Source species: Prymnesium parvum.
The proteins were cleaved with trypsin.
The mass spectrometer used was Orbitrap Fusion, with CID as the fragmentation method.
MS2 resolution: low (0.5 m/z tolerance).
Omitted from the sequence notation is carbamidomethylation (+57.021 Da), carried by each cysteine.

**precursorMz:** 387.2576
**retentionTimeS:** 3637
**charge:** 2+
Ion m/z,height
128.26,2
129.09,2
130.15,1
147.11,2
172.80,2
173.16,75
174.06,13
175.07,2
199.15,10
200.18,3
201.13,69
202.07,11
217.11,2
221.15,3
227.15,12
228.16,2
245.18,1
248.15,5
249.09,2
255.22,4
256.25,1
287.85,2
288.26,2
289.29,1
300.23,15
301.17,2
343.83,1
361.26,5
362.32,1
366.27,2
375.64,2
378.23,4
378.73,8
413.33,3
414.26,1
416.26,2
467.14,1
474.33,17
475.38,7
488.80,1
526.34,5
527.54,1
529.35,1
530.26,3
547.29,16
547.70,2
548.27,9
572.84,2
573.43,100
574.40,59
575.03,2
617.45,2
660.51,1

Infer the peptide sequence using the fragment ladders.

From precursor m/z 387.2576 and charge 2+, the neutral mass comes to 772.501 Da.

y ions in order from the C-terminus, measured from water plus a proton (19.018):
y1 147.11: +128.09 = K/Q
y2 248.15: +101.04 = T
y3 361.26: +113.11 = L/I
y4 474.33: +113.07 = L/I
y5 573.43: +99.10 = V
Delta (MH+ - last y): 200.08 = perhaps A + E, or L/I + S, or T + V (order unknown)

The b series goes from the N-terminus, and its starting value is a proton (1.007):
b2 201.13: +200.12 = perhaps A + E, or L/I + S, or T + V (order unknown)
b3 300.23: +99.10 = V
b4 413.33: +113.10 = L/I
b5 526.34: +113.01 = L/I
Subtract the last b ion from the whole peptide (MH+, less water): 229.16 = perhaps D + N, or K/Q + T (order unknown)

These singly charged ions give only part of the sequence: {200.12}VLLT(K/Q). I and L are not distinguished.

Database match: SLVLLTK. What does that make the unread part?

200.12: SL, 200.116 by calculation
Its calculated mass is 772.506 Da, and the precursor gives 772.501.

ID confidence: high
Peak labels:
  147.11 y1
  248.15 y2
  361.26 y3
  474.33 y4
  573.43 y5
  201.13 b2
  300.23 b3
  413.33 b4
  526.34 b5
  173.16 a2
  378.23 precursor-H2O(2+)
  362.32 y3 M+1
  414.26 b4 M+1
  475.38 y4 M+1
  527.54 b5 M+1